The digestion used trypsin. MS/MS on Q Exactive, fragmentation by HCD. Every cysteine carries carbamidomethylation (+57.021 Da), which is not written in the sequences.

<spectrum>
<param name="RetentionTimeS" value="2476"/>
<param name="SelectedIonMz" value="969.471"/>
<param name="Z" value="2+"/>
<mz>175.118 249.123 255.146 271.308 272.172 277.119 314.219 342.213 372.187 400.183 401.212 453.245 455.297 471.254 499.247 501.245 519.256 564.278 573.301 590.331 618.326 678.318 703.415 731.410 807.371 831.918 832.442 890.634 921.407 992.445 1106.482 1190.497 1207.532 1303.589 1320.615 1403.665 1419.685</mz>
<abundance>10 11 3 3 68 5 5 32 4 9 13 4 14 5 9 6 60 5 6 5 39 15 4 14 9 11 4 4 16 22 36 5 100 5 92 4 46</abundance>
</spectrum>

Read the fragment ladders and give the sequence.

For precursor m/z 969.471 and charge 2+: neutral mass 1936.927 Da.

y series, reading in from the C-terminus, initial value water plus a proton (19.018):
y1 175.118: +156.100 = R
y2 272.172: +97.054 = P
y3 401.212: +129.040 = E
y4 564.278: +163.066 = Y
y5 678.318: +114.040 = N
y6 807.371: +129.053 = E
y7 921.407: +114.036 = N
y8 992.445: +71.038 = A
y9 1106.482: +114.037 = N
y10 1207.532: +101.050 = T
y11 1320.615: +113.083 = L/I
y12 1419.685: +99.070 = V
Last y ion to MH+: 518.25 = an open gap

b-ion series, N-terminus onward, starting at 1.007 (a proton):
b2 277.119: +276.112 = a mass that would fit E + F
b 519.256: +242.137 = a mass that would fit E + L/I, or K + N
b 618.326: +99.070 = V
b 731.410: +113.084 = L/I

Reading, N- to C-terminus: [276.112][242.137]VLTNANENYEPR (unresolved stretches are given as masses). L stands for leucine or isoleucine, which have the same mass.

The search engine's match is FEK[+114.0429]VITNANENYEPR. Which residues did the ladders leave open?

276.112: FE, 276.111 by calculation
242.137: K[+114.0429], 242.138 by calculation
Peptide mass: 1936.928 Da (calculated).

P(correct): 0.99
Peak annotations: 175.118 y1; 272.172 y2; 401.212 y3; 564.278 y4; 678.318 y5; 807.371 y6; 921.407 y7; 992.445 y8; 1106.482 y9; 1207.532 y10; 1320.615 y11; 1419.685 y12; 277.119 b2; 519.256 b3; 618.326 b4; 731.410 b5; 255.146 y2-NH3; 1190.497 y10-NH3; 1303.589 y11-NH3; 501.245 b3-H2O; 249.123 a2; 590.331 a4; 703.415 a5; 314.219 internal K[+114.0429]V-CO; 342.213 internal K[+114.0429]V; 372.187 internal EK[+114.0429]; 453.245 internal EK[+114.0429]V-H2O; 455.297 internal K[+114.0429]VI; 471.254 internal EK[+114.0429]V